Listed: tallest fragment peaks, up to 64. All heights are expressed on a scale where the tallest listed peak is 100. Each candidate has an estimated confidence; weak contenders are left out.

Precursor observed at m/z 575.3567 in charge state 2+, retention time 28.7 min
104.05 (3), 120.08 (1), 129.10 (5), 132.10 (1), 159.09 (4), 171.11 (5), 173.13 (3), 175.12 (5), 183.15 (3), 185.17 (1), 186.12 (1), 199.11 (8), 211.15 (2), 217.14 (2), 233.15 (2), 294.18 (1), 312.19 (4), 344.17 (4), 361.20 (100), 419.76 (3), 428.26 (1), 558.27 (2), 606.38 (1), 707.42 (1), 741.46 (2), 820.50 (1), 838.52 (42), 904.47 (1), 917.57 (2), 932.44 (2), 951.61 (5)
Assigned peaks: {"132.10": "y1", "233.15": "y2", "741.46": "y7", "838.52": "y8", "419.76": "y8^2", "951.61": "y9", "199.11": "b2", "312.19": "b3", "917.57": "b9", "294.18": "b3-H2O", "171.11": "a2", "606.38": "internal PARPAL"}
Sequence: TPIPARPALTL [0.98]
Calculated mass: 1148.6917 Da
Precursor mass error: +6.2 ppm
Cleavages seen: 5 of 10
From protein: Iron only hydrogenase large subunit, C-terminal domain (SAMN02745219_01256, A0A1M6EN10)
Position in protein: 343-353
Precursor neutral mass: 1148.699 Da
Specificity: one end was not made by the enzyme
Order not shown by the fragments: T1-P2, A5-L9

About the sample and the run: Source organism: Desulfofundulus sp. TPOSR. Sample details: strain: TPOSR (DSM 110707); genome: GCF_011393055.1; material: cells; treatment: methanol (20 mM) as electron donor; time: mid-exponential phase. Enzyme: trypsin. Instrument: Orbitrap Exploris 480 (fragmentation by HCD).